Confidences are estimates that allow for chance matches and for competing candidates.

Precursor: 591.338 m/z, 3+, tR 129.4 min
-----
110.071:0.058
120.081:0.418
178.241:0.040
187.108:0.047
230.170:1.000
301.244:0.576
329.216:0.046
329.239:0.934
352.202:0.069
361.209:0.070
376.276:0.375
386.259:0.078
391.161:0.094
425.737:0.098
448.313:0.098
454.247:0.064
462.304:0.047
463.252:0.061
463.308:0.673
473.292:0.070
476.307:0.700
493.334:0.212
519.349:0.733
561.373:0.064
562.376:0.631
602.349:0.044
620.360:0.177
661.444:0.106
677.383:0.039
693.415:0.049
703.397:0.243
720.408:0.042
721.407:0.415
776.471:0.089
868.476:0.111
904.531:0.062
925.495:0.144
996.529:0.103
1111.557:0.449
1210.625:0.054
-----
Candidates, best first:
1. [TMT6plex]-GVSFTFGADVVSK[TMT6plex] | 99%
Modifications: a TMT 6/10/11-plex tag on the N-terminus and a TMT 6/10/11-plex tag on K13
Source protein: Serine/threonine-protein phosphatase (PPP1CB, A0ABI7XAS6)
Species: Felis catus
Neutral mass: 1770.992 Da
Residues whose order the peaks leave open: G1-V2
What each peak is: immonium F (120.08), int VS (187.11), cleaved tag (230.17), y1 (376.28), b2 (386.26), int FGAD (391.16), y2 (463.31), b3 (473.29), y3 (562.38), b4-H2O (602.35), b4 (620.36), y4 (661.44), a5 (693.42), b5-H2O (703.40), b5 (721.41), y5 (776.47), b6 (868.48), y7 (904.53), b7 (925.50), b8 (996.53), b9 (1111.56), b10 (1210.63)

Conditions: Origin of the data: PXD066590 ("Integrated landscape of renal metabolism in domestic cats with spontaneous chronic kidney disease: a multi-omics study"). The sample is from Felis catus. The sample: material: kidney medulla. Protein digestion was performed with trypsin. Measured on Orbitrap Fusion Lumos.